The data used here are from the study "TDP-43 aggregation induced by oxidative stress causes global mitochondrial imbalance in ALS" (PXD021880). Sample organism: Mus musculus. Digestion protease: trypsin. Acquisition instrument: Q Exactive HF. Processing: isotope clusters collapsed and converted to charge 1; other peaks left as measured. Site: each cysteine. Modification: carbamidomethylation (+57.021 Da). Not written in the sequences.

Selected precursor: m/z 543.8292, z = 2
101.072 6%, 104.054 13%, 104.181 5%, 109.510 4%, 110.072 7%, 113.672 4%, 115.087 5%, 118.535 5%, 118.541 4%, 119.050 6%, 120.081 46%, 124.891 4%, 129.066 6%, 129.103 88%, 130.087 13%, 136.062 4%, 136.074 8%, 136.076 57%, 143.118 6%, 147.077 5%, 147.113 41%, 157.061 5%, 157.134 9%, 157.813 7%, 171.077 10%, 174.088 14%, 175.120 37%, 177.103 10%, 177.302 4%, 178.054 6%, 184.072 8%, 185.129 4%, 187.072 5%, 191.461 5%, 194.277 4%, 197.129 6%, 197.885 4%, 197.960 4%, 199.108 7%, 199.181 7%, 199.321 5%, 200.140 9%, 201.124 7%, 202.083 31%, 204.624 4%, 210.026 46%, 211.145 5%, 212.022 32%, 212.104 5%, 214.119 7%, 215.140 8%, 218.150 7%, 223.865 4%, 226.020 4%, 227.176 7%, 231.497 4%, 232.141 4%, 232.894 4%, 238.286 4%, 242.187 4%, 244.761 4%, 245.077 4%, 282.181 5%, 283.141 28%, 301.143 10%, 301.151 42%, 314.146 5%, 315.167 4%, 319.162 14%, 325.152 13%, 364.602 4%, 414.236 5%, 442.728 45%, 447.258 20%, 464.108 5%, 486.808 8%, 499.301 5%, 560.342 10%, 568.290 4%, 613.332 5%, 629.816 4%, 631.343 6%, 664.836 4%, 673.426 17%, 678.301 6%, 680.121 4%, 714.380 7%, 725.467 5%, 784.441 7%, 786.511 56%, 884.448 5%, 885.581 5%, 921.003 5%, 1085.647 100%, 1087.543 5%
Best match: NSVILDLGKK (high)
Formula: C48H87N13O15; Calculated mass: 1085.6445 Da; Mass error: -0.6 ppm; Bonds covered: 6 of 9; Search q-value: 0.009; Protein's organism: Mus musculus; Order not shown by the fragments: D6-K9
Assignments:
147.113	y1 +K
560.342	y5
673.426	y6 +L
786.511	y7 +I
885.581	y8 +V
486.808	y9^2 +S
202.083	b2 +NS
301.151	b3 +V
414.236	b4 +I
129.103	y1-H2O
130.087	y1-NH3
184.072	b2-H2O
283.141	b3-H2O
174.088	a2